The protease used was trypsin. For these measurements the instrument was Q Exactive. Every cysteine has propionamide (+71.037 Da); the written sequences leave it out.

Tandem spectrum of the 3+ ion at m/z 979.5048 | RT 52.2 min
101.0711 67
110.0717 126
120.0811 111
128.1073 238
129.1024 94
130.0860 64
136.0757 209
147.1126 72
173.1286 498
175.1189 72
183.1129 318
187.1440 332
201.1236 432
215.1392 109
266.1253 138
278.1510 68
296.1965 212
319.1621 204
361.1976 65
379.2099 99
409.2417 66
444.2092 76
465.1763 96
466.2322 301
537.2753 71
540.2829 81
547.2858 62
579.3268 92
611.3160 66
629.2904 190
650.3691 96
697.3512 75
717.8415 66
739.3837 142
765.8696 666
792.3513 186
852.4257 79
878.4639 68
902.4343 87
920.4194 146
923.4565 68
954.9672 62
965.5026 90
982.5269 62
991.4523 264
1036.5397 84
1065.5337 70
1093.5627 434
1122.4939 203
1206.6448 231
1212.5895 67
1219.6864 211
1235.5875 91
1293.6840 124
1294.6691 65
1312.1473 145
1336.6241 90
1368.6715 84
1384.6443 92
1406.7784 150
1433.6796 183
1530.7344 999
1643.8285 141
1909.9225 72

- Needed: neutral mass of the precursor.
  M = (m/z − 1.00728) × 3 = 2935.493 Da.

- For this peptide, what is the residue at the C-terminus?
  K, that is, lysine.

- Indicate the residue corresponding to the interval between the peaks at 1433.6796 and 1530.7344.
  Between the peaks lies a gap of 97.0548, matching proline (P), for which the residue mass is 97.0528.

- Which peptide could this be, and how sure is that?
  1. VTLGGTDLATVHQLPPTLMAQYYFGDK	99%

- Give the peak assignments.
  1530.7344 y13+, 765.8696 y13++, 173.1286 a2+, 201.1236 b2+, 187.1440 int(TL-CO), 183.1129 b2-H2O+, 466.2322 y4+, 991.4523 y8+, 296.1965 b3-H2O+, 136.0757 Y immonium, 319.1621 y3+, 1122.4939 y9+, 629.2904 y5+, 792.3513 y6+, 1433.6796 y12+, 1406.7784 b14+, 920.4194 y7+, 1312.1473 y24++, 1643.8285 y14+, 266.1253 int(HQ), 110.0717 H immonium, 1293.6840 b13+, 120.0811 F immonium, 215.1392 int(TL), 379.2099 int(HQL), 129.1024 y1-H2O+, 1235.5875 y10+, 1336.6241 y11+, 1368.6715 y25++, 540.2829 int(PPTLM), 147.1126 y1+, 101.0711 Q immonium, 409.2417 int(LPPT), 130.0860 y1-NH3+, 954.9672 y16++